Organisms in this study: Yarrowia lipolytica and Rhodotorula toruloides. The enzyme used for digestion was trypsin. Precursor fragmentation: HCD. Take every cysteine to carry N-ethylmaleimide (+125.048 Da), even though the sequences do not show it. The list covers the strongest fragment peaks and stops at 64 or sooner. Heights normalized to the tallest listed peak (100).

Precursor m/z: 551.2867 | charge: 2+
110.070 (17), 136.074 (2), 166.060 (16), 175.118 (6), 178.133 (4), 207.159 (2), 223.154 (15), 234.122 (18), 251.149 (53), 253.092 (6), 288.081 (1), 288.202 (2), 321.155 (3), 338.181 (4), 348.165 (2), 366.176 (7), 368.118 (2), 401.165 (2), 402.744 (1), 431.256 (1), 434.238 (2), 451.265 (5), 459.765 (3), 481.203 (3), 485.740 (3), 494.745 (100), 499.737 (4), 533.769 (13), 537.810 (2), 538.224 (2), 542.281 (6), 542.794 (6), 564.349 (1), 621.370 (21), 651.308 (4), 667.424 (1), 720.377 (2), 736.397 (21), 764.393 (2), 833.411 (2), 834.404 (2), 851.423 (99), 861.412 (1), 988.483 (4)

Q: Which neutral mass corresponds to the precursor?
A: (m/z − 1.00728) × 2 = 1100.559 Da.

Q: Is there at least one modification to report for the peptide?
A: No, there is none to report.

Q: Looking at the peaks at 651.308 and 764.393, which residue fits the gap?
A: The peaks are 113.085 apart, matching leucine or isoleucine (L/I) with residue mass 113.084.

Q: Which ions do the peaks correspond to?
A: {"110.070": "imm. H", "136.074": "imm. Y", "175.118": "y1", "223.154": "a2", "251.149": "b2", "253.092": "int. HD", "288.081": "int. DDG", "321.155": "y2-NH3", "338.181": "y2", "348.165": "b3-H2O", "366.176": "b3", "368.118": "int. HDD", "401.165": "int. DDGI", "434.238": "y3-NH3", "451.265": "y3", "481.203": "b4", "485.740": "y8-H2O(2+)", "494.745": "y8(2+)", "538.224": "b5", "542.281": "precursor-H2O(2+)", "564.349": "y4", "621.370": "y5", "651.308": "b6", "736.397": "y6", "764.393": "b7", "833.411": "y7-H2O", "834.404": "y7-NH3", "851.423": "y7", "988.483": "y8"}

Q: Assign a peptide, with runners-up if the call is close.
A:
- LHDDGIIYR (confidence 0.99)

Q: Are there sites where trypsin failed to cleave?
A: Missed cleavages: none.

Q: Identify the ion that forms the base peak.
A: Identity of m/z 494.745: y8(2+) - the last 8 residues (HDDGIIYR), charge 2+.

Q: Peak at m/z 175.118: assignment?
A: The m/z 175.118 peak is y1, meaning the last residue (R), charge 1+.

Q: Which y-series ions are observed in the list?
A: y1, y2, y3, y4, y5, y6, y7 and y8.